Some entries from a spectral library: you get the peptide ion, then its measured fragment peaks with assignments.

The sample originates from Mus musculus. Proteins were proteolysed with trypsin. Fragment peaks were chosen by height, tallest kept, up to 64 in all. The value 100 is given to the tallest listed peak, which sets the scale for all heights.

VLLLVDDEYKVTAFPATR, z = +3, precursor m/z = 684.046
110.072: 23%;
116.070: 13%;
120.081: 91% (imm(F));
129.102: 47%;
136.076: 68% (imm(Y));
143.081: 12%;
143.117: 13%;
147.113: 22%;
159.113: 11%;
161.092: 42%;
171.077: 18%;
171.149: 15%;
175.119: 17% (y1);
185.165: 100% (a2);
186.123: 48%;
187.109: 14%;
189.087: 47%;
199.180: 23% (int(LL-CO));
201.123: 12% (int(VT));
207.113: 13%;
213.159: 94% (b2);
214.118: 88% (y4-NH3^2);
227.175: 32% (int(LL));
234.145: 26%;
235.108: 11%;
260.087: 15%;
270.144: 49% (int(PAT));
272.124: 11%;
313.187: 39%;
326.243: 34% (b3);
347.230: 24%;
384.188: 12%;
385.171: 12%;
400.204: 11%;
402.198: 25%;
444.257: 33% (y4);
456.243: 11%;
483.255: 14%;
484.297: 36%;
501.264: 29%;
591.327: 26% (y5);
639.848: 11%;
647.350: 56%;
648.362: 13%;
662.361: 22% (y6);
699.357: 18% (y12^2);
725.868: 27%;
746.419: 63%;
756.868: 20% (y13^2);
763.409: 60% (y7);
775.403: 33%;
806.401: 36% (y14^2);
862.477: 52% (y8);
862.945: 33% (y15^2);
863.456: 41%;
916.522: 74%;
919.489: 38% (y16^2);
987.565: 24%;
990.580: 22% (y9);
1044.580: 73%;
1153.637: 15% (y10);
1191.649: 25%;
1278.683: 13%;
1450.737: 26%
Certainty: 99%

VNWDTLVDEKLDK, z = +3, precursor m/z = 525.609
101.071: 10%;
102.055: 5% (imm(E));
110.072: 12%;
120.081: 20%;
129.102: 34% (y1-H2O);
130.065: 19%;
130.086: 7% (y1-NH3);
131.118: 5%;
132.081: 5%;
136.076: 17%;
143.118: 8%;
147.113: 13% (y1);
159.091: 33% (imm(W));
169.097: 11%;
169.133: 4%;
173.128: 9%;
175.119: 15%;
186.123: 5% (a2);
187.126: 5%;
187.144: 100%;
197.092: 11% (b2-NH3);
201.123: 4%;
212.979: 4%;
214.118: 15% (b2);
215.139: 16%;
217.082: 5%;
242.149: 7%;
258.144: 5%;
262.141: 7% (y2);
272.160: 4%;
273.135: 15%;
285.087: 5%;
294.180: 8%;
301.128: 8%;
302.163: 6%;
311.134: 7%;
312.155: 7%;
375.222: 9% (y3);
385.150: 4%;
491.220: 16%;
491.728: 10%;
500.178: 5%;
503.315: 6% (y4);
540.756: 11%;
564.308: 9%;
565.316: 9%;
601.281: 6%;
618.345: 8%;
632.361: 12% (y5);
680.342: 9%;
717.413: 5%;
747.389: 25% (y6);
752.383: 7%;
779.409: 7%;
823.418: 5%;
835.430: 21%;
836.433: 88%;
846.456: 24% (y7);
851.500: 5%;
914.469: 4%;
959.522: 6%;
960.543: 4%;
1060.586: 10% (y9);
1175.618: 11% (y10)
Certainty: 99%

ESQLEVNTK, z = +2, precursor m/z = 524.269
101.071: 56% (imm(Q));
102.055: 29% (a1);
110.071: 32%;
126.055: 15%;
129.065: 12%;
129.102: 95% (y1-H2O);
130.086: 24% (y1-NH3);
136.076: 21%;
147.113: 51% (y1);
158.091: 10%;
171.076: 24%;
175.119: 74%;
181.061: 16%;
184.071: 18%;
185.055: 16%;
185.163: 12%;
189.087: 15% (a2);
197.129: 22%;
198.085: 12%;
199.071: 27% (b2-H2O);
202.082: 16%;
216.098: 24% (int(SQ));
217.080: 12% (b2);
230.077: 34%;
230.147: 9% (y2-H2O);
241.997: 14%;
243.131: 11%;
246.178: 10%;
248.160: 31% (y2);
261.152: 12%;
262.148: 10%;
272.172: 19%;
279.116: 14%;
290.146: 13%;
309.119: 80%;
327.129: 75% (b3-H2O);
345.174: 14% (y3-NH3);
359.118: 16%;
362.203: 54% (y3);
377.177: 9%;
389.214: 35%;
390.212: 9%;
395.192: 16%;
407.227: 32% (y7-H2O^2);
430.735: 13%;
440.215: 14% (b4-H2O);
461.271: 72% (y4);
471.769: 14%;
488.281: 31%;
507.221: 11%;
559.319: 52%;
572.305: 29% (y5-H2O);
590.313: 100% (y5);
670.340: 10%;
682.369: 11%;
688.360: 41%;
703.397: 81% (y6);
735.381: 13%;
736.369: 9%;
772.364: 13%;
814.426: 23% (y7-NH3);
817.400: 30%;
831.442: 12%;
943.429: 14%
Certainty: 99%

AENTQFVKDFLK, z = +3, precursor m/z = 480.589
101.071: 15% (imm(Q));
102.055: 42% (imm(E));
110.061: 4%;
110.071: 6%;
119.082: 5%;
120.081: 26% (imm(F));
129.066: 5%;
129.102: 34% (y1-H2O);
130.086: 27% (y1-NH3);
136.076: 42%;
143.081: 6%;
143.118: 4%;
147.113: 40% (y1);
155.081: 32%;
159.113: 6%;
171.076: 7%;
173.092: 100% (a2);
175.119: 7%;
187.107: 6%;
188.103: 13% (int(NT-CO));
198.087: 6% (int(NT-H2O));
201.087: 37% (b2);
216.098: 13% (int(NT));
226.082: 6%;
230.113: 11% (int(TQ));
233.164: 4%;
260.197: 10% (y2);
306.215: 13%;
309.119: 4%;
326.146: 8% (int(NTQ-H2O));
327.129: 10%;
344.156: 8% (int(NTQ));
387.746: 5%;
407.265: 16% (y3);
448.251: 6%;
448.764: 5% (y7^2);
490.268: 5% (int(FVKD));
491.220: 5%;
503.789: 7% (y8-H2O^2);
504.282: 23% (y4-H2O);
512.796: 6% (y8^2);
514.371: 6%;
522.292: 18% (y4);
554.313: 5% (y9-H2O^2);
563.319: 14% (y9^2);
603.341: 5%;
611.331: 4% (y10-H2O^2);
611.425: 38%;
611.827: 12% (y10-NH3^2);
618.357: 8%;
620.341: 19% (y10^2);
650.388: 23% (y5);
675.855: 9% (y11-H2O^2);
684.861: 6% (y11^2);
722.428: 8%;
749.456: 22% (y6);
750.438: 8%;
774.488: 10%;
833.416: 5%;
861.517: 14%;
878.506: 4% (y7-H2O);
896.523: 38% (y7);
1007.553: 9% (y8-NH3);
1024.584: 10% (y8)
Certainty: 99%

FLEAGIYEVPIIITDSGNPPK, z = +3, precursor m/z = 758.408
101.071: 5%;
102.055: 7% (imm(E));
110.071: 4%;
120.081: 35% (imm(F));
129.102: 9% (y1-H2O);
136.076: 17% (imm(Y));
147.113: 7% (y1);
159.091: 4%;
175.119: 28%;
183.112: 4%;
183.149: 30% (int(PI-CO));
185.164: 4%;
187.143: 4%;
199.180: 8% (int(II-CO));
211.144: 27% (int(PI));
217.081: 4% (int(TD));
217.136: 16%;
227.176: 7% (int(II));
233.165: 29% (a2);
244.165: 15% (y2);
245.132: 21%;
261.159: 22% (b2);
276.167: 100%;
293.113: 10% (int(YE));
323.206: 5% (y3-H2O);
324.228: 19% (int(PII));
341.218: 82% (y3);
353.178: 4%;
374.247: 6%;
389.254: 11%;
390.202: 8% (b3);
392.199: 21%;
437.312: 4% (int(PIII));
477.286: 5%;
505.284: 6%;
506.278: 4%;
512.281: 8% (y5);
518.261: 9% (b5);
534.256: 4%;
560.297: 6%;
599.314: 19% (y6);
603.350: 8% (a6);
626.350: 6% (y12^2);
631.345: 13% (b6);
633.325: 4%;
714.341: 25% (y7);
746.374: 5%;
762.367: 6%;
766.399: 4%;
794.415: 7% (b7);
815.389: 59% (y8);
893.464: 4%;
897.374: 4%;
905.436: 4% (b8-H2O);
909.433: 7%;
911.470: 8%;
923.453: 19% (b8);
928.473: 41% (y9);
1004.497: 4%;
1022.519: 27% (b9);
1041.559: 30% (y10);
1154.643: 6% (y11);
1232.657: 6% (b11);
1251.693: 26% (y12)
Certainty: 99%

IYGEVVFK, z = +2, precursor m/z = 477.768
101.072: 2%;
102.055: 2% (imm(E));
110.071: 5%;
119.049: 2%;
120.081: 10% (imm(F));
129.102: 17% (y1-H2O);
130.086: 7% (y1-NH3);
136.076: 100% (imm(Y));
143.117: 2%;
147.113: 16% (y1);
159.091: 2%;
171.112: 2%;
171.148: 4% (int(VV-CO));
173.128: 3%;
175.118: 5%;
180.101: 2%;
185.164: 3%;
187.071: 8% (int(GE));
199.143: 4% (int(VV));
201.122: 2% (int(EV-CO));
219.149: 2% (int(VF-CO));
221.091: 4% (int(YG));
229.117: 2% (int(EV));
231.148: 2%;
241.116: 2%;
244.166: 2%;
247.142: 2% (int(VF));
249.160: 60% (a2);
258.144: 4%;
276.171: 6% (y2-H2O);
277.153: 7% (b2);
286.103: 2%;
286.139: 37% (int(GEV));
294.181: 45% (y2);
334.138: 2%;
340.187: 2%;
350.134: 15% (int(YGE));
357.211: 7%;
385.208: 18% (int(GEVV));
388.185: 2%;
393.249: 21% (y3);
404.181: 2%;
405.215: 2%;
421.205: 5%;
433.207: 6%;
449.203: 16% (int(YGEV));
487.258: 2%;
492.317: 11% (y4);
497.210: 2%;
500.255: 2%;
503.249: 3%;
504.283: 2%;
520.275: 5%;
532.275: 4%;
548.270: 4%;
551.253: 2%;
596.271: 3%;
621.361: 3% (y5);
667.345: 2%;
678.381: 67% (y6);
694.353: 2%;
757.391: 2%;
841.260: 3%;
841.444: 47% (y7)
Certainty: 99%